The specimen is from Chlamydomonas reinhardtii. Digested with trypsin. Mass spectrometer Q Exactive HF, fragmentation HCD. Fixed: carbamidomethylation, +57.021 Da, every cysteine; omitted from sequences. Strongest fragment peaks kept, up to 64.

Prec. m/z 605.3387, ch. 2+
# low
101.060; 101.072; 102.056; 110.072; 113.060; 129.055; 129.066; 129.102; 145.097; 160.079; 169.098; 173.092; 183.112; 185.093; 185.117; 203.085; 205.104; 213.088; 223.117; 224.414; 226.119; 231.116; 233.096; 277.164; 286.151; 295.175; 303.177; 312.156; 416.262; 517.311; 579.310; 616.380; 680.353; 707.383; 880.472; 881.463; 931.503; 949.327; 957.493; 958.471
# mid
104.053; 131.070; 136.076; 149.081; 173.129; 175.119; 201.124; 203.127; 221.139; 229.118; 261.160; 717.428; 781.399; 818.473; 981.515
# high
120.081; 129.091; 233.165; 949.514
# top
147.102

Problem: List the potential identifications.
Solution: FIMTTVTIQR
Certainty: very high, 99%

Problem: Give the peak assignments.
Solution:
175.119	y1
303.177	y2
416.262	y3
517.311	y4
616.380	y5
717.428	y6
818.473	y7
949.514	y8
261.160	b2
286.151	y2-NH3
931.503	y8-H2O
233.165	a2
101.072	Imm-Q
104.053	Imm-M
120.081	Imm-F

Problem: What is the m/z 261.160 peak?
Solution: m/z 261.160: b2, the first 2 residues (FI), charge 1+.

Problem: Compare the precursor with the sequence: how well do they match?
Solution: By calculation the m/z is 605.3366, which means an error of +3.4 ppm.

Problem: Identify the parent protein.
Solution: Spermatogenesis-associated protein 17 (CHLRE_11g482300v5, A0A2K3D8V0), residues 56 to 65.